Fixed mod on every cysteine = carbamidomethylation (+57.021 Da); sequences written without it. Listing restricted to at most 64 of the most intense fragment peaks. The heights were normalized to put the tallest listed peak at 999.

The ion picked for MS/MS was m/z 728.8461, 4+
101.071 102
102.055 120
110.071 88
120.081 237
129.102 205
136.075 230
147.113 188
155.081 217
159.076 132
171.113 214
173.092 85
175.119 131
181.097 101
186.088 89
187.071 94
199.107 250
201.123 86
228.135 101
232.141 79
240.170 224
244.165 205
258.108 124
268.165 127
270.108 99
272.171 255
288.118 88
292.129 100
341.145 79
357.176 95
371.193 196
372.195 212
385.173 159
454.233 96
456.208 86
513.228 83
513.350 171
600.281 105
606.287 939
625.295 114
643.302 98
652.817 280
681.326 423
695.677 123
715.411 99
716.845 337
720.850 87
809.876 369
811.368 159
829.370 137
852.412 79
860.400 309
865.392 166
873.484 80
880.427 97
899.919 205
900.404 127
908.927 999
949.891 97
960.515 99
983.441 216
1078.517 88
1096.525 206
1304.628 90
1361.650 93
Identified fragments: 175.119 -> y1 +R | 272.171 -> y2 +P | 513.350 -> y4 +KL | 715.411 -> y6 +SD | 873.484 -> y8 +SA | 960.515 -> y9 +S | 1304.628 -> y12 +PSC | 652.817 -> y12++ | 1361.650 -> y13 +G | 681.326 -> y13++ | 716.845 -> y14++ +A | 809.876 -> y16++ +GE | 860.400 -> y17++ +T | 908.927 -> y18++ +P | 606.287 -> y18+++ | 159.076 -> b2 +GT | 288.118 -> b3 +E | 643.302 -> b7 | 829.370 -> b9 +GE | 983.441 -> b11 +PG | 1096.525 -> b12 +I | 899.919 -> y18-H2O++ | 270.108 -> b3-H2O | 341.145 -> b4-H2O | 625.295 -> b7-H2O | 1078.517 -> b12-H2O | 155.081 -> internal-PG | 171.113 -> internal-GI | 181.097 -> internal-PT-H2O | 186.088 -> internal-GQ | 187.071 -> internal-GE | 199.107 -> internal-PT | 228.135 -> internal-QV | 258.108 -> internal-EAG | 268.165 -> internal-PGI | 385.173 -> internal-PTGE | 456.208 -> internal-PTGEA | 513.228 -> internal-PTGEAG | 101.071 -> imm. Q | 102.055 -> imm. E
Peptide matches:
- GTEAGQVGEPGIPTGEAGPSCSSASDKLPR - 99%
PTMs: only the fixed ones
Molecular formula: C119H194N36O47S
Mass error: -2.2 ppm
Matched intensity: 70%
Backbone bonds with an ion: 17 of 29
Protein match: Protein phosphatase 1G (PPM1G, O15355)
Residues: 221-250
Precursor neutral mass: 2911.355 Da

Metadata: Species of origin: Homo sapiens. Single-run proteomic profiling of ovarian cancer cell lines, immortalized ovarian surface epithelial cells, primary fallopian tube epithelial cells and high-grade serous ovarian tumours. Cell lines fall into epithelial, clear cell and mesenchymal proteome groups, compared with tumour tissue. Experimental condition: material: cell line; strain: TYKNUCP. The protease here was trypsin. Fragment ions were generated by HCD.